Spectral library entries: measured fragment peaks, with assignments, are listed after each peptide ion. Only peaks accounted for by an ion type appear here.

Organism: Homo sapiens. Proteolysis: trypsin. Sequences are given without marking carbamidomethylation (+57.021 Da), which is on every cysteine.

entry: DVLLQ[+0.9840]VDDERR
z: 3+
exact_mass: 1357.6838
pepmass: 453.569
mz_values: [158.093, 175.118, 187.108, 215.102, 230.637, 288.148, 331.220, 673.293, 901.407, 918.430, 1031.513, 1144.598]
intensity_values: [0.07, 0.34, 0.94, 0.29, 0.13, 0.14, 0.07, 0.09, 0.08, 0.34, 0.66, 1.00]
ann: ["y(1)-NH3", "y(1)", "a(2)", "b(2)", "y(3)++", "y(4)++", "y(2)", "y(5)-NH3", "y(7)-NH3", "y(7)", "y(8)", "y(9)"]
P(correct): 95%

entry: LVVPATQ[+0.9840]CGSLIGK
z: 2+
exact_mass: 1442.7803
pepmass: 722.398
mz_values: [129.102, 130.087, 147.113, 185.165, 204.134, 213.160, 557.780, 734.392, 863.412, 870.427, 964.473, 1035.519, 1132.565]
intensity_values: [0.29, 0.06, 0.22, 0.35, 0.11, 0.60, 0.11, 0.09, 0.06, 0.13, 0.12, 0.13, 1.00]
ann: ["y(1)-H2O", "y(1)-NH3", "y(1)", "a(2)", "y(2)", "b(2)", "y(11)-H2O++", "y(7)", "y(8)", "b(8)", "y(9)", "y(10)", "y(11)"]
P(correct): 98%